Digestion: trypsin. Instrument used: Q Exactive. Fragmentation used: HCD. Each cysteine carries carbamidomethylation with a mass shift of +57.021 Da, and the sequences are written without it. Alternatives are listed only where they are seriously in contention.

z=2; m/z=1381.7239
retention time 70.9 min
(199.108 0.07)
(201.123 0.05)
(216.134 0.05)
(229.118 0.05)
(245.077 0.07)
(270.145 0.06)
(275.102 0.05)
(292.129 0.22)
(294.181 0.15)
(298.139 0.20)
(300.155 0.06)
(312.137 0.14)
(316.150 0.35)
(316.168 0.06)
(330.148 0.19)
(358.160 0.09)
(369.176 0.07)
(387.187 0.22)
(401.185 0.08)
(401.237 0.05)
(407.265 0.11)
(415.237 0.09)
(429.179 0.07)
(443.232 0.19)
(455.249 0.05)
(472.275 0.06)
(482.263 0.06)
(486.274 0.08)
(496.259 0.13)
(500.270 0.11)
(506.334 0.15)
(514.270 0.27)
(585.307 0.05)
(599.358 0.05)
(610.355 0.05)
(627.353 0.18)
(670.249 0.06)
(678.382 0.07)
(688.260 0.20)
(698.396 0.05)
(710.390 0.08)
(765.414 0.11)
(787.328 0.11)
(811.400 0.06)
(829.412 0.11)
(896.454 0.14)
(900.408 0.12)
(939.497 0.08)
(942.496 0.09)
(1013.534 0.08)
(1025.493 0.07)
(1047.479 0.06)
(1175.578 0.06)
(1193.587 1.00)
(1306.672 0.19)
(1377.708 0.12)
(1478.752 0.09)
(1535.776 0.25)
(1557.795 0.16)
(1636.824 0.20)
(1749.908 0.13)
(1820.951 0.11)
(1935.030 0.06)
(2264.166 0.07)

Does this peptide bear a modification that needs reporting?
Nope.

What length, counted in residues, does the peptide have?
Peptide length = 27 residues.

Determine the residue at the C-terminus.
Residue: lysine (K).

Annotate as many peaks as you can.
y2 294.181
y3 407.265
y4 506.334
y6 678.382
y7 765.414
y8 896.454
y9 1025.493
y11 1193.587
y12 1306.672
y13 1377.708
y14 1478.752
y15 1535.776
y16 1636.824
y17 1749.908
y18 1820.951
b2 201.123
b3 316.150
b5 500.270
b8 829.412
b9 942.496
b10 1013.534
y11-H2O 1175.578
b3-H2O 298.139
b5-H2O 482.263
b8-H2O 811.400
a5 472.275
int(PT) 199.108
int(DL) 229.118
int(APT) 270.145
int(DLA) 300.155
int(PTM-H2O) 312.137
int(MLA) 316.168
int(PTM) 330.148
int(SDLA) 387.187
int(APTM) 401.185
int(PAEM) 429.179
int(PTML) 443.232
int(PTMLA) 514.270
int(PTMLAL) 627.353

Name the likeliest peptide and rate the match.
1. LSDLAPTMLALTGTAIPAEMSGDVLFK	0.98

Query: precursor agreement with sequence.
The calculated m/z equals 1381.7214; accordingly, the error equals +1.8 ppm.

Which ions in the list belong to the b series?
b2, b3, b5, b8, b9 and b10.